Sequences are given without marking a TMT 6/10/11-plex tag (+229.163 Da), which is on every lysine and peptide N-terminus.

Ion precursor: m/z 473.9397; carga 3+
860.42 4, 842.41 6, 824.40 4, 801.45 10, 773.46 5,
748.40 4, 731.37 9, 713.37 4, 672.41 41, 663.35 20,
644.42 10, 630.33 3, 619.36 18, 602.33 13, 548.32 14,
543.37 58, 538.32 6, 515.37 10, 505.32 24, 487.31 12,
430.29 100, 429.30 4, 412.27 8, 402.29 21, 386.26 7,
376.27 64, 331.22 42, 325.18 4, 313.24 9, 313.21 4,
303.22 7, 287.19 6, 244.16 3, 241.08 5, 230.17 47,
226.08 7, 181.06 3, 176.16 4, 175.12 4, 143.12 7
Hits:
#1 TVLEENEK (confidence 99%)
Modifications: only the fixed ones
Elemental formula: C56[13C]8H108N12[15N]2O21
Calculated mass: 1418.8023 Da
From protein: Protein nervous wreck (nwk, X2JAU8)
Residues the ladder does not order: none
Peaks accounted for:
860.42 4 y5-NH3, 842.41 6 ?, 824.40 4 ?, 801.45 10 b5, 773.46 5 a5,
748.40 4 y4, 731.37 9 y4-NH3, 713.37 4 ?, 672.41 41 b4, 663.35 20 ?,
644.42 10 a4, 630.33 3 ?, 619.36 18 y3, 602.33 13 y3-NH3, 548.32 14 ?,
543.37 58 b3, 538.32 6 ?, 515.37 10 a3, 505.32 24 y2, 487.31 12 y2-H2O,
430.29 100 b2, 429.30 4 ?, 412.27 8 b2-H2O, 402.29 21 a2, 386.26 7 ?,
376.27 64 y1, 331.22 42 b1, 325.18 4 ?, 313.24 9 ?, 313.21 4 ?,
303.22 7 a1, 287.19 6 ?, 244.16 3 y2-H2O++, 241.08 5 ?, 230.17 47 cleaved tag,
226.08 7 ?, 181.06 3 ?, 176.16 4 ?, 175.12 4 ?, 143.12 7 ?

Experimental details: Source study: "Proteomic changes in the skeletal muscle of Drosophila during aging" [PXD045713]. The origin of the sample is Drosophila melanogaster. Experimental condition: run type: fraction series; strain: w1118; material: thorax (skeletal muscle), male; mixed conditions: age 1 week and 8 weeks; fraction: 5. Cleavage enzyme: trypsin. Fragment spectra were generated by HCD and measured on Orbitrap Fusion.